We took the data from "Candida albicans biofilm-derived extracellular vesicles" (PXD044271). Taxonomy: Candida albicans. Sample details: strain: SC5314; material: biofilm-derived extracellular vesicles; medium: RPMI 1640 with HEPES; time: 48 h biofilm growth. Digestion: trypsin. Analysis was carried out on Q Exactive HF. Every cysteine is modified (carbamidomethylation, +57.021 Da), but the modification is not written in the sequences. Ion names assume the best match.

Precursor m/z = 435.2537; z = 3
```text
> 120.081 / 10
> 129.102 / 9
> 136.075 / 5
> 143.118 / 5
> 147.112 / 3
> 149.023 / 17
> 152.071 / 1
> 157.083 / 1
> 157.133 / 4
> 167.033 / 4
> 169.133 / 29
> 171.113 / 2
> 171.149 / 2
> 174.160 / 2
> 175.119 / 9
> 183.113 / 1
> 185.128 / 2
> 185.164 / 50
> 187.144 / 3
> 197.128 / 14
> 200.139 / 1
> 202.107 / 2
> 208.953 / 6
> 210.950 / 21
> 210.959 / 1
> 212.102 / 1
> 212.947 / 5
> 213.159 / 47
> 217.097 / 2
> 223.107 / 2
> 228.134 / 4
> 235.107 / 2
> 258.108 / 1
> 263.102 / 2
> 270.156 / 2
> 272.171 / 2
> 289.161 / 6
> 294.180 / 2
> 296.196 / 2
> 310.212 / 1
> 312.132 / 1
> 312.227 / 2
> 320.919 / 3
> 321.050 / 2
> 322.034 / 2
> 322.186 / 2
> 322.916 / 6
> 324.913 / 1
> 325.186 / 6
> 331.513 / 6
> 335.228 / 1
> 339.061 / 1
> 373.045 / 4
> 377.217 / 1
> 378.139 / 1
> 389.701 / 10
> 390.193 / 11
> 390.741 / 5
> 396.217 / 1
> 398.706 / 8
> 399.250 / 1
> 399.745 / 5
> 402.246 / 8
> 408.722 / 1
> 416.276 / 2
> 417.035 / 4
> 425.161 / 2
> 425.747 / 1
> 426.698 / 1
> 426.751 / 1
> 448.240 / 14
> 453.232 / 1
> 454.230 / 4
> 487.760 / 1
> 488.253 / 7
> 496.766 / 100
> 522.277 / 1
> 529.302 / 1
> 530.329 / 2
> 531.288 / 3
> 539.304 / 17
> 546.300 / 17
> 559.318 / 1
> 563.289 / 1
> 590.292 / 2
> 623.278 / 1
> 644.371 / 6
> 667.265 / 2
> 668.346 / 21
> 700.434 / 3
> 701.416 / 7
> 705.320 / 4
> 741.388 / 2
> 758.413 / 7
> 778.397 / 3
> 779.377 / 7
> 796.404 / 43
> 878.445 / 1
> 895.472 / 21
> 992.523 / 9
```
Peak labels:
175.12 y1
289.16 y2
402.25 y3
539.30 y4
270.16 y4^2
668.35 y5
796.40 y6
398.71 y6^2
895.47 y7
448.24 y7^2
992.52 y8
496.77 y8^2
331.51 y8^3
546.30 y9^2
213.16 b2
312.23 b3
522.28 y4-NH3
778.40 y6-H2O
779.38 y6-NH3
389.70 y6-H2O^2
390.19 y6-NH3^2
878.45 y7-NH3
487.76 y8-H2O^2
488.25 y8-NH3^2
185.16 a2
169.13 VP-CO internal
197.13 VP internal
200.14 VQ-CO internal
228.13 VQ internal
258.11 QE internal
296.20 VPV internal
310.21 LVP internal
325.19 PVQ internal
454.23 PVQE internal
Leading candidate: VLVPVQEHINR (confidence 99%)
Molecular formula: C58H98N18O16
Monoisotopic mass: 1302.7408 Da
Precursor mass error: -1.2 ppm
Explained intensity: 69%
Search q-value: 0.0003
Source protein: Isocitrate lyase (ICL1, Q9P8Q7)
Position in protein: 217-227